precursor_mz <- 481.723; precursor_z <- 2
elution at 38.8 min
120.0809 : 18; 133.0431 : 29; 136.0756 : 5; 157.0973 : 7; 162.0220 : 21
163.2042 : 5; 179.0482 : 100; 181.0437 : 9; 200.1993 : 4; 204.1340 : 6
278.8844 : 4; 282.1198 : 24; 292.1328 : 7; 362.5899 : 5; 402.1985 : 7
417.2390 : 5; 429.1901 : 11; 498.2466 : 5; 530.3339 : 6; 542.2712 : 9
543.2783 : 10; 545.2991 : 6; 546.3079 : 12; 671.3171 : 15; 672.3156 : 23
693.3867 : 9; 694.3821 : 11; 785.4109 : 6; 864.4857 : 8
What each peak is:
- 120.0809: imm. F
- 133.0431: imm. C(cam)
- 179.0482: y1
- 282.1198: b3
- 292.1328: y2
- 429.1901: b4
- 542.2712: b5
- 671.3171: b6
Match: GSHFIELC[Carbamidomethyl] (0.99)
PTMs: carbamidomethylation on C8 | Calculated mass: 961.4328 Da | Bonds covered: 5 of 7 | Observed mass: 961.431 Da

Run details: Species in the dataset: Legionella pneumophila subsp. pneumophila and Legionella pneumophila subsp. pneumophila str. Philadelphia 1. The proteins underwent trypsin digestion. The spectra were recorded on Orbitrap Exploris 240.